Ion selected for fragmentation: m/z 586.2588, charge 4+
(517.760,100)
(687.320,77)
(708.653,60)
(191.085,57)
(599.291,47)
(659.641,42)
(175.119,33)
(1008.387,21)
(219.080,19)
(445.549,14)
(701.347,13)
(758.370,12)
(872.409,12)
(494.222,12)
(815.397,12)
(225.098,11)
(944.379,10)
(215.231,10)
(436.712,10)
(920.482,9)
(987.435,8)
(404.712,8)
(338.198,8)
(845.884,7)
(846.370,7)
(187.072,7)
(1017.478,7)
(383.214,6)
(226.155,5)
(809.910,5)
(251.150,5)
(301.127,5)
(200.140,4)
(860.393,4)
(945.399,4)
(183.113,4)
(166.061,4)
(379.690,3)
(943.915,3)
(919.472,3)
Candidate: SMM[Oxidation]GDREGQHYPERHGGPER 0.90
PTMs: oxidation on M3 | Chemical formula: C94H144N34O33S2 | Matched intensity: 61% | Bond coverage: 7 of 19 | Protein's organism: Mus musculus | Order not fixed by the main ion series: S1-M2, G4-Q9, P12-E13, R14-E19
Fragment annotation: [(175.12, "y1"), (187.07, "EG internal"), (191.09, "a2"), (219.08, "b2"), (301.13, "HY internal"), (404.71, "y7²⁺"), (445.55, "y11³⁺"), (517.76, "y9²⁺"), (599.29, "y10²⁺"), (659.64, "y17³⁺"), (708.65, "y18³⁺"), (1008.39, "b9"), (1017.48, "y9-NH3")]

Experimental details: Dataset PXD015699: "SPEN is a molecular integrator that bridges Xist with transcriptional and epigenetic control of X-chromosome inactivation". Biological source: Mus musculus. Sample conditions: material: nuclear extract; extract: GFP-trap immunoprecipitate. Protein digestion was performed with trypsin. Fragment spectra were generated by HCD and measured on Q Exactive HF-X.